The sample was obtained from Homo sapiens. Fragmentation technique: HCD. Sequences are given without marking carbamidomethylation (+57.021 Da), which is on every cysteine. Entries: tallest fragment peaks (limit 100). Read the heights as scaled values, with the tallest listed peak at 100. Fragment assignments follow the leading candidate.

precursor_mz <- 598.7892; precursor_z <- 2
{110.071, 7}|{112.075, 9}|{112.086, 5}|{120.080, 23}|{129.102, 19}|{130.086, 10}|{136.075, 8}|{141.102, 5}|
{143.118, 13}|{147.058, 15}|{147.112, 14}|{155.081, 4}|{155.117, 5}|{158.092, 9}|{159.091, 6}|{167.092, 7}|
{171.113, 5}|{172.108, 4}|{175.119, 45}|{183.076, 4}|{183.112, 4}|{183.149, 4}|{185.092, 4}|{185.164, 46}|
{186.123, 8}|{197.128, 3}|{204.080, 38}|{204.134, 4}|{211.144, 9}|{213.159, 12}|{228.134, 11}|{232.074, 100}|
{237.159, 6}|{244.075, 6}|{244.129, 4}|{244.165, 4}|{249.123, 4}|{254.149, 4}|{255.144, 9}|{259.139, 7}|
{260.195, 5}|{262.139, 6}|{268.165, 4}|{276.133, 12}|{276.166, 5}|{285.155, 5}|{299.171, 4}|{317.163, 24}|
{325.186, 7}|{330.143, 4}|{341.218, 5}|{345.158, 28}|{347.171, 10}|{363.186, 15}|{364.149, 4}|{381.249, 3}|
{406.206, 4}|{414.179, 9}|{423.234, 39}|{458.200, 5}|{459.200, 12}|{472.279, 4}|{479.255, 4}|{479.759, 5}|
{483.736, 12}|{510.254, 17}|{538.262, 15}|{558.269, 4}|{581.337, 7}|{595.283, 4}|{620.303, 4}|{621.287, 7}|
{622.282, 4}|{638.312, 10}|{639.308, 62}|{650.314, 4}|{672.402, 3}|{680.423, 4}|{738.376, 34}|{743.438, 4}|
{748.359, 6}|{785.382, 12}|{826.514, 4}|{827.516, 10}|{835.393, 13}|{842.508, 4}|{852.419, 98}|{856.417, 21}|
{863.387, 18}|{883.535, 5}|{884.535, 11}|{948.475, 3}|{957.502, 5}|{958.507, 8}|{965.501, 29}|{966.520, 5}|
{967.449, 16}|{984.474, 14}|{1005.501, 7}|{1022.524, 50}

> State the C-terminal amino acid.
It is arginine (R).

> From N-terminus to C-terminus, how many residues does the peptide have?
Length: 10 residues.

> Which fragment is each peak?
y1 175.119; y2 276.166; y3 423.234; y4 538.262; y5 639.308; y6 738.376; y7 852.419; y8 965.501; y9 1022.524; b2 232.074; b3 345.158; b4 459.200; b5 558.269; y1-NH3 158.092; y2-NH3 259.139; y3-NH3 406.206; y5-NH3 622.282; y7-NH3 835.393; y8-NH3 948.475; y9-NH3 1005.501; a1 147.058; a2 204.080; a3 317.163; int. GI-CO 143.118; int. GI 171.113; int. IN 228.134; int. FT 249.123; int. GIN 285.155; int. TDF 364.149; imm R-NH3 112.086; imm F 120.080

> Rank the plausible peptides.
* (+43.01)-MGINVTDFTR | 0.99

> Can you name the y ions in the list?
y1, y2, y3, y4, y5, y6, y7, y8 and y9.

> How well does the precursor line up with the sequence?
Theory gives m/z 598.7901; the error is then -1.4 ppm.

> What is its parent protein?
Myosin-11 (MYH11, P35749), residues 385 to 394.